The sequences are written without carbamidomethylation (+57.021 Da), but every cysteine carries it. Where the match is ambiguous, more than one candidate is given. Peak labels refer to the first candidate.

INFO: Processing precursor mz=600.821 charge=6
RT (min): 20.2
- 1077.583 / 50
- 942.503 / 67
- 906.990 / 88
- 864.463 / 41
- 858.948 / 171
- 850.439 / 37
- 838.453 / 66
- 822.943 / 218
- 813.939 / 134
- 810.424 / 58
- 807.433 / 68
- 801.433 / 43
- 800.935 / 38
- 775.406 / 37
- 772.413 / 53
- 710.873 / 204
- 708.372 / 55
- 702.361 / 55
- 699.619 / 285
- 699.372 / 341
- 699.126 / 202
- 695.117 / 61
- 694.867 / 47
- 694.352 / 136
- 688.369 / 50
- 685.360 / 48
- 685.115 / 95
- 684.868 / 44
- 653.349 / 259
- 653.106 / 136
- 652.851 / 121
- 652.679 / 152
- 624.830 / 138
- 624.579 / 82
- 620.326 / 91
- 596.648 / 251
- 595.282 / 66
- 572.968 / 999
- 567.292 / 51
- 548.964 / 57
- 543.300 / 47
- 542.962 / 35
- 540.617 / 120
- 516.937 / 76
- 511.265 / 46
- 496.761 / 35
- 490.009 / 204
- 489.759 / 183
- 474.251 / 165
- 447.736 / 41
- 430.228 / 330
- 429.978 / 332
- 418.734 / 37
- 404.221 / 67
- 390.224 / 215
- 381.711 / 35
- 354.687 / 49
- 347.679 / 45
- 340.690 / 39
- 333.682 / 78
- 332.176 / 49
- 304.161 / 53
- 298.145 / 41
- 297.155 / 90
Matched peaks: y2 +ER 304.161 | y13 2+ 710.873 | y13 3+ 474.251 | y14 3+ +Q 516.937 | y15 2+ +A 810.424 | y15 3+ 540.617 | y16 2+ +P 858.948 | y16 3+ 572.968 | y17 3+ +A 596.648 | y18 3+ +A 620.326 | y19 3+ +P 652.679 | b5 595.282 | b5 2+ 298.145 | b6 +V 694.352 | b6 2+ 347.679 | b7 +L 807.433 | b7 2+ 404.221 | b8 +G 864.463 | b9 2+ +Q 496.761 | b12 2+ +LNR 688.369 | b14 2+ +PA 772.413 | b15 2+ +T 822.943 | b15 3+ 548.964 | b17 2+ +PA 906.990 | b18 2+ +A 942.503 | y13-NH3 2+ 702.361 | y16-NH3 2+ 850.439 | b15-H2O 2+ 813.939 | a5 567.292 | PAQ internal 297.155
Peptide candidates: {"VHKDDVLGQLNRPATPAAPAQPAGPRPNAAREER": "90%"}
Molecular formula: C153H251N53O48; Calculated mass: 3598.8829 Da; Residues whose order the peaks leave open: V1-D5, L10-R12, P13-A14, P22-E32, E33-R34

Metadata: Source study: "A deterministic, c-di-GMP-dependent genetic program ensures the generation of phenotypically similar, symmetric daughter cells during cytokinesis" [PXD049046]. The sample under study is from Myxococcus xanthus. Sample details: material: cells; treatment: biotin 100 µM and cephalexin 35 µg/ml; time: 4 h; medium: 1% CTT liquid medium; extract: streptavidin enrichment of biotinylated proteins, on-bead tryptic digest. The proteins were cleaved with trypsin. Spectra were acquired by HCD fragmentation; the instrument was Orbitrap Exploris 480.